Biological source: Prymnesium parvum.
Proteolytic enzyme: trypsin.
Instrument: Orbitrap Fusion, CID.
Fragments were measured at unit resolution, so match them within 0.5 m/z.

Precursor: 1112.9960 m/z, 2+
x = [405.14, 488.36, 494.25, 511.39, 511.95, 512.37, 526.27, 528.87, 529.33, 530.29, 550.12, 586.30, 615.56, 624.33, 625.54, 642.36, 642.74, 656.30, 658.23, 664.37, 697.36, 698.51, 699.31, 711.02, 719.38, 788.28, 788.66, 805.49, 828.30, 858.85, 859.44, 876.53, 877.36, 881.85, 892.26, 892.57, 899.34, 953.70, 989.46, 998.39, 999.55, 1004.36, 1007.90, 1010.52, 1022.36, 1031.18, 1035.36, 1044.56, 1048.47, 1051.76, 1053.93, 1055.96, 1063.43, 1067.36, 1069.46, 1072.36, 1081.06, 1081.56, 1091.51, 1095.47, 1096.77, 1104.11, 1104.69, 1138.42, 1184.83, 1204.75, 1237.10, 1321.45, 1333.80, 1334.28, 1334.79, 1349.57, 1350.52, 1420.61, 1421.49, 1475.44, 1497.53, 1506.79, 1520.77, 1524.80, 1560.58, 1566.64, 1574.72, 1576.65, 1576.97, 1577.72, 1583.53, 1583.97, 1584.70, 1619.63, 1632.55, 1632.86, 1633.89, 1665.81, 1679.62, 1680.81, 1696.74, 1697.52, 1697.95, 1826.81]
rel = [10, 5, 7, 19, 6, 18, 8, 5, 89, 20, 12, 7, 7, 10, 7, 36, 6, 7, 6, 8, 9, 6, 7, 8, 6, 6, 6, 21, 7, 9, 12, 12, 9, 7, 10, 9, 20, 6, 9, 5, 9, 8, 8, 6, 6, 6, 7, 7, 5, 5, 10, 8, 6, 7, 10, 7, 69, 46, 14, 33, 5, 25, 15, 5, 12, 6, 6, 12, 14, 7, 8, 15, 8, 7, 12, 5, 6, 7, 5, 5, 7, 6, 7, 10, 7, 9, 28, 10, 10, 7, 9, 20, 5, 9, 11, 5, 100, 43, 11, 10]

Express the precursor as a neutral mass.
The expression (m/z − 1.00728) × 2 evaluates to 2223.977 Da.

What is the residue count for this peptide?
20 residues long.

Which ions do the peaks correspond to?
529.33 (y5+); 642.36 (y6+); 805.49 (y7+); 876.53 (y8+); 989.46 (y9+); 1204.75 (y11+); 1333.80 (y12+); 1576.65 (y15+); 1826.81 (y17+); 1044.56 (y19++); 892.26 (b8+); 1349.57 (b12+); 1420.61 (b13+); 1696.74 (b15+); 511.39 (y5-H2O+); 624.33 (y6-H2O+); 859.44 (y8-NH3+); 1004.36 (b9-NH3+); 1566.64 (b14-NH3+); 1104.11 (precursor-H2O++); 530.29 (y5+ iso1); 1350.52 (b12+ iso1)

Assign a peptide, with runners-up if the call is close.
HNM[Oxidation]YSAGDETNLAYLPNNGK
ID confidence: almost certain, 99%

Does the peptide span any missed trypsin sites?
Zero missed sites.

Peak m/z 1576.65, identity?
m/z 1576.65, ion y15+, the last 15 residues (AGDETNLAYLPNNGK), charge 1+.

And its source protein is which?
Carboxylic ester hydrolase (AB1Y20_017621, A0AB34JN88), residues 152 to 171.